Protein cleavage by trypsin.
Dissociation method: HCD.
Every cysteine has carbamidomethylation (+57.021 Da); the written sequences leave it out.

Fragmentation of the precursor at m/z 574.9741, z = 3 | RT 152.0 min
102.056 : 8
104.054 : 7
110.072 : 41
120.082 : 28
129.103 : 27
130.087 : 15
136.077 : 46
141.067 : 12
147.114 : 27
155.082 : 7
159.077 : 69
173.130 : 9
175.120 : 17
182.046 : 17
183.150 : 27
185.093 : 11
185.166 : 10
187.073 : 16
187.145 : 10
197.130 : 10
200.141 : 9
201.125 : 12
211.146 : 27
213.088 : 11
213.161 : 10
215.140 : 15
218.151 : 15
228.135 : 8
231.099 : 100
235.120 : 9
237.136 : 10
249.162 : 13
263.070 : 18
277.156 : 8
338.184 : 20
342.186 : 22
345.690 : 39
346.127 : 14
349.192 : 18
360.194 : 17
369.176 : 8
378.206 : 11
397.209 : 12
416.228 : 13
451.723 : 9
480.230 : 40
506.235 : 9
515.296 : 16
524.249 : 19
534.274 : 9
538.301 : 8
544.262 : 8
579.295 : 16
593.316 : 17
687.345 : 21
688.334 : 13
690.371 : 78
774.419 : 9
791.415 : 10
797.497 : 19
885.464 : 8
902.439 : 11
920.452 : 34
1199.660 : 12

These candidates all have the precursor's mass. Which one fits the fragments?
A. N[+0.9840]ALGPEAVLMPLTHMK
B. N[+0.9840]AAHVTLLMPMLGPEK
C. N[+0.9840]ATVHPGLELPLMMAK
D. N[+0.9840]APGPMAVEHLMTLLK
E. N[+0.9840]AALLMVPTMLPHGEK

Option C: N[+0.9840]ATVHPGLELPLMMAK.

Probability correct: 0.99
Annotation: 147.114 y1; 218.151 y2; 349.192 y3; 480.230 y4; 593.316 y5; 690.371 y6; 345.690 y6++; 1199.660 y11; 187.073 b2; 524.249 b5; 791.415 b8; 920.452 b9; 129.103 y1-H2O; 130.087 y1-NH3; 200.141 y2-H2O; 201.125 y2-NH3; 369.176 b4-H2O; 506.235 b5-H2O; 902.439 b9-H2O; 451.723 b9-H2O++; 159.077 a2; 155.082 int(PG); 183.150 int(LP-CO); 211.146 int(LP); 235.120 int(HP); 237.136 int(VH); 338.184 int(TVH); 342.186 int(PLM); 397.209 int(PGLE); 544.262 int(PLMMA); 102.056 imm E; 104.054 imm M; 110.072 imm H